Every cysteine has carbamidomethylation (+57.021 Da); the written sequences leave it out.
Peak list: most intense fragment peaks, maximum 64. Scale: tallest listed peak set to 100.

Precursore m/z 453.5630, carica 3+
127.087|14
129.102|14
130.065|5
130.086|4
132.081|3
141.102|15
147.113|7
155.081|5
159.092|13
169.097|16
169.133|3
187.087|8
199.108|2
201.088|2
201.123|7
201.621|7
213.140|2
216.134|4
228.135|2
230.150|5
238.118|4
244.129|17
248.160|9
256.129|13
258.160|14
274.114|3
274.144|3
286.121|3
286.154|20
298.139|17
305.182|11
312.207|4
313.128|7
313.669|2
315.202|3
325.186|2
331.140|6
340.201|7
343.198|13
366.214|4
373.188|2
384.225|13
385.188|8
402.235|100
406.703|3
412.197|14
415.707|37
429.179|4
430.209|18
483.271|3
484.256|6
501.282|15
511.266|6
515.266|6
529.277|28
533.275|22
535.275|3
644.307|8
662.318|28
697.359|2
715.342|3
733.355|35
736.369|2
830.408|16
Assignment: VWSGVPAEMPGTK (confidence 0.99)
Elemental formula: C61H95N15O18S; Theoretical neutral mass: 1357.6700 Da; Precursor mass error: -2.1 ppm; Intensity explained: 86%; Protein: Protein FAN (NSMAF, Q92636); Protein positions: 738-750; Organism: Homo sapiens; Measured neutral mass: 1357.667 Da; Residues the ladder does not order: V1-W2
Peak assignments:
127.087|14 [internal PG-CO]
129.102|14 [y(1)-H2O]
130.065|5 [?]
130.086|4 [y(1)-NH3]
132.081|3 [?]
141.102|15 [internal PA-CO]
147.113|7 [y(1)]
155.081|5 [internal PG]
159.092|13 [imm(W)]
169.097|16 [internal PA]
169.133|3 [?]
187.087|8 [?]
199.108|2 [?]
201.088|2 [internal AE]
201.123|7 [?]
201.621|7 [y(4)++]
213.140|2 [?]
216.134|4 [?]
228.135|2 [?]
230.150|5 [y(2)-H2O]
238.118|4 [internal PGT-H2O]
244.129|17 [internal SGV]
248.160|9 [y(2)]
256.129|13 [internal PGT]
258.160|14 [a(2)]
274.114|3 [?]
274.144|3 [?]
286.121|3 [internal MPG]
286.154|20 [b(2)]
298.139|17 [internal PAE]
305.182|11 [y(3)]
312.207|4 [?]
313.128|7 [internal WSG-H2O]
313.669|2 [?]
315.202|3 [?]
325.186|2 [internal GVPA]
331.140|6 [internal WSG]
340.201|7 [?]
343.198|13 [?]
366.214|4 [?]
373.188|2 [b(3)]
384.225|13 [y(4)-H2O]
385.188|8 [?]
402.235|100 [y(4)]
406.703|3 [y(8)-H2O++]
412.197|14 [b(4)-H2O]
415.707|37 [y(8)++]
429.179|4 [internal PAEM]
430.209|18 [b(4)]
483.271|3 [?]
484.256|6 [?]
501.282|15 [a(5)]
511.266|6 [b(5)-H2O]
515.266|6 [y(5)-H2O]
529.277|28 [b(5)]
533.275|22 [y(5)]
535.275|3 [?]
644.307|8 [y(6)-H2O]
662.318|28 [y(6)]
697.359|2 [?]
715.342|3 [y(7)-H2O]
733.355|35 [y(7)]
736.369|2 [?]
830.408|16 [y(8)]

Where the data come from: Organism(s): Homo sapiens. The peptides result from digestion with trypsin. Fragmentation was done with HCD.